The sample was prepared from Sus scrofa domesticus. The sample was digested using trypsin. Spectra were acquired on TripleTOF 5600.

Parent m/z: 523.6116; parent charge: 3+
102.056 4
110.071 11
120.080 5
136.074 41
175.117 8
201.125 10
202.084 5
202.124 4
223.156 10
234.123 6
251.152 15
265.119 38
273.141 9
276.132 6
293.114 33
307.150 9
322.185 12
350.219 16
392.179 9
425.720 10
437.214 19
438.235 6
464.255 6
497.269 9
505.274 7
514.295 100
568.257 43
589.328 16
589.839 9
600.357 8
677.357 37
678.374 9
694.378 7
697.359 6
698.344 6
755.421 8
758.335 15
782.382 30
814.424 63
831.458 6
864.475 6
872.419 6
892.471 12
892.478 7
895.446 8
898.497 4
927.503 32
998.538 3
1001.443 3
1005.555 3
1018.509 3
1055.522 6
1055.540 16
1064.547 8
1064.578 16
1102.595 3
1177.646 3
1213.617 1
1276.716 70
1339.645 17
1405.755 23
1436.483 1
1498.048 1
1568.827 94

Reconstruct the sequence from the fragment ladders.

The precursor is at m/z 523.6116, its charge is 3+, and its neutral mass is 1567.813 Da.

y ions read from the C-terminal end; the starting point is water plus a proton (19.018):
y1 175.117: +156.099 = R
y(n) 514.295: +339.178 = residues left unassigned
y(n) 677.357: +163.062 = Y
y(n) 814.424: +137.067 = H
y(n) 927.503: +113.079 = L/I
y(n) 1064.578: +137.075 = H
y(n) 1177.646: +113.068 = L/I
y(n) 1276.716: +99.070 = V
y(n) 1405.755: +129.039 = E
From the end of the y ladder to the whole peptide (MH+): 163.07 = Y

b fragments, read from the N-terminus, starting with one proton (1.007):
b2 293.114: +292.107 = maybe E + Y; order not shown
b3 392.179: +99.065 = V
b4 505.274: +113.095 = L/I
b6 755.421: +250.147 = maybe H + L/I; order not shown
b7 892.471: +137.050 = H
b8 1055.522: +163.051 = Y

These steps get as far as YEVLHLHY{339.178}R, leaving the gaps open. L is written for L/I.

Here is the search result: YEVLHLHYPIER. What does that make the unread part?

339.178 Da is PIE, whose residues add up to 339.179.
The whole peptide comes to 1567.815 Da, against 1567.813 measured.

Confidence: high, 99%
Fragment annotation: 102.06 is E immonium; 110.07 is H immonium; 136.07 is Y immonium; 175.12 is y1; 265.12 is a2; 293.11 is b2; 350.22 is internal VLH; 392.18 is b3; 464.26 is y7²⁺; 497.27 is y4-NH3; 505.27 is b4; 514.30 is y4; 589.33 is y9²⁺; 677.36 is y5; 694.38 is y11-H2O²⁺; 755.42 is b6; 814.42 is y6; 864.48 is a7; 892.47 is b7; 927.50 is y7; 1055.52 is b8; 1064.58 is y8; 1177.65 is y9; 1276.72 is y10; 1405.76 is y11; 1568.83 is precursor